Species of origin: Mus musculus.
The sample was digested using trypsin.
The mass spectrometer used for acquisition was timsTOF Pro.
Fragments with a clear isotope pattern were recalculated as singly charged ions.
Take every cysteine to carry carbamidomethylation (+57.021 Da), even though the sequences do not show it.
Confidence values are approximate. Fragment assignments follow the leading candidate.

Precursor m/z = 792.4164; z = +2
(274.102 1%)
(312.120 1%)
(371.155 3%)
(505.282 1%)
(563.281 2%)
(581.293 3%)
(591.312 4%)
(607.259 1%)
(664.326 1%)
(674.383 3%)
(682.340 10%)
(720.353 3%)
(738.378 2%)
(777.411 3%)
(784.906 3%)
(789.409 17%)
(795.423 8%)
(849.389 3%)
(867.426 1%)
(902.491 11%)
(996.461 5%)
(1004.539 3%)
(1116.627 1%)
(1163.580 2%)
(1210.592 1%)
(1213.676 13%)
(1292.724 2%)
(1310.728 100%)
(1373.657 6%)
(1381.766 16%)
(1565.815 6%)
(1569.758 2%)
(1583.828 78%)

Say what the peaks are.
674.383  y5
789.409  y6
902.491  y7
1116.627  y9
1213.676  y10
1310.728  y11
1381.766  y12
274.102  b3
371.155  b4
581.293  b6
682.340  b7
795.423  b8
1292.724  y11-H2O
563.281  b6-H2O
664.326  b7-H2O
777.411  b8-H2O
1583.828  prec

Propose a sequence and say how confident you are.
#1 SDAPPLTLDGIK(hib)DR | 0.90

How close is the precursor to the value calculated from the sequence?
Since the calculated m/z is 792.4174, the error works out to -1.3 ppm.